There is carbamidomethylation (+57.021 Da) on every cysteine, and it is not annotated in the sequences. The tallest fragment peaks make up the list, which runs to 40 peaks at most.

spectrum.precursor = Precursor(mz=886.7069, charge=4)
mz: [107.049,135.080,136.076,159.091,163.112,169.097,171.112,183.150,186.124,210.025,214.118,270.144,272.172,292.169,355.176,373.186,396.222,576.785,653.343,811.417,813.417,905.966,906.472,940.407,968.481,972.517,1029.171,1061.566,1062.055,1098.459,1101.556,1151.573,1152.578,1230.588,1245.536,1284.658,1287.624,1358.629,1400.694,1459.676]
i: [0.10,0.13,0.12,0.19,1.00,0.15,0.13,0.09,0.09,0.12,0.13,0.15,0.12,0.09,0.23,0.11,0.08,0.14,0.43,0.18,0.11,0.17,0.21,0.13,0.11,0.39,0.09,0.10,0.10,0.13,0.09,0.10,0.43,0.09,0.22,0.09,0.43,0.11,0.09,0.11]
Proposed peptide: ESQLAHIKDEPPPLSPAPLTPATPSSLDPFFSR with an M+1 precursor 55%
Identified fragments: 653.343 is y5, 968.481 is y8 +SLD, 1152.578 is y10 +PS, 576.785 is y10++, 1151.573 is b10, 905.966 is b17++, 1061.566 is b20++ +PLT, 1230.588 is b11-H2O, 813.417 is b15-NH3++, 1101.556 is b21-NH3++, 270.144 is internal TPA, 292.169 is internal PPP, 906.472 is b17++ 13C

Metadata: The sample was taken from Homo sapiens. The sample: strain: Huh7.5; material: hepatoma cells; treatment: transfected with eYFP-ATZ; extract: GFP-Trap pull-down of eYFP-ATZ. Digestion was done with trypsin. Frag. method: HCD.